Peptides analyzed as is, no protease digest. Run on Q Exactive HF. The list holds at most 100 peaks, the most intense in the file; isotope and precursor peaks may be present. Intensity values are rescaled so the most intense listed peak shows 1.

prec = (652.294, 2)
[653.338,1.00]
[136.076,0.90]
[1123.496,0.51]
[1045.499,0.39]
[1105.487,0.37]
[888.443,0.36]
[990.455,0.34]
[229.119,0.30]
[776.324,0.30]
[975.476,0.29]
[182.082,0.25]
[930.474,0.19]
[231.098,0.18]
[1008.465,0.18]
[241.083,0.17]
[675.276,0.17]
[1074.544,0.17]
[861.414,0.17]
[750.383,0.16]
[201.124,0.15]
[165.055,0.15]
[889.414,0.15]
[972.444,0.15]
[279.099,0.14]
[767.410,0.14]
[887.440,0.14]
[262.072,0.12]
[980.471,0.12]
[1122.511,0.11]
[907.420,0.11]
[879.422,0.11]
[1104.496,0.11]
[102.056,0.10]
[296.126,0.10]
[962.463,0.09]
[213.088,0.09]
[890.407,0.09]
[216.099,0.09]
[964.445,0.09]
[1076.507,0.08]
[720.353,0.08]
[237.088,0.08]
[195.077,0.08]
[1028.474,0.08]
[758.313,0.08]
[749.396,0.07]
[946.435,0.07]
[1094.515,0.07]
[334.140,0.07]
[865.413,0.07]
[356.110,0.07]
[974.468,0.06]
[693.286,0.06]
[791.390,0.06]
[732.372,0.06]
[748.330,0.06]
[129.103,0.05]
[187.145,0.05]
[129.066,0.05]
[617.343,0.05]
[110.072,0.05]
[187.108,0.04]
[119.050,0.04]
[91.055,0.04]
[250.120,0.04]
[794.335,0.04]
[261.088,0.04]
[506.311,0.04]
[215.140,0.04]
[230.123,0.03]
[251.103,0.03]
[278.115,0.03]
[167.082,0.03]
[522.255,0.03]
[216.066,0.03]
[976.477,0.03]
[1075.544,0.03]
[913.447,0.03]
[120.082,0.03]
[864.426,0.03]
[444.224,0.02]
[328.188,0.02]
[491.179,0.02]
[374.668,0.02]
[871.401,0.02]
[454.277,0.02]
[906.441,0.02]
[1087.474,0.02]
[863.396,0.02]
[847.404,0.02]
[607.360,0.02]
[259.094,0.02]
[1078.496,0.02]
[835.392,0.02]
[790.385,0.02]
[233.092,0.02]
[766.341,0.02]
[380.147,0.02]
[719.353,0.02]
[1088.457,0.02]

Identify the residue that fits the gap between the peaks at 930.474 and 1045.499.
Between the peaks lies a gap of 115.025, matching aspartate (D), for which the residue mass is 115.027.

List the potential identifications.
{"EEDYRTLTNY": "99%"}

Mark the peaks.
- 102.056: a1
- 136.076: imm. Y
- 182.082: y1
- 187.145: internal TL-CO
- 215.140: internal TL
- 216.099: internal TN
- 231.098: a2
- 241.083: b2-H2O
- 259.094: b2
- 278.115: y2-H2O
- 279.099: y2-NH3
- 296.126: y2
- 356.110: b3-H2O
- 380.147: y3-NH3
- 675.276: b5-H2O
- 693.286: b5
- 749.396: y6-H2O
- 750.383: y6-NH3
- 766.341: a6
- 767.410: y6
- 776.324: b6-H2O
- 794.335: b6
- 879.422: a7
- 889.414: b7-H2O
- 907.420: b7
- 913.447: y7-NH3
- 930.474: y7
- 980.471: a8
- 990.455: b8-H2O
- 1008.465: b8
- 1028.474: y8-NH3
- 1045.499: y8
- 1094.515: a9
- 1104.496: b9-H2O
- 1105.487: b9-NH3
- 1122.511: b9
Further peaks fit a co-eluting peptide: VEVSPATERQW [z=2] - b2 229.119, b3 328.188, y5 719.353, y6 790.385, y7 887.440, y8 974.468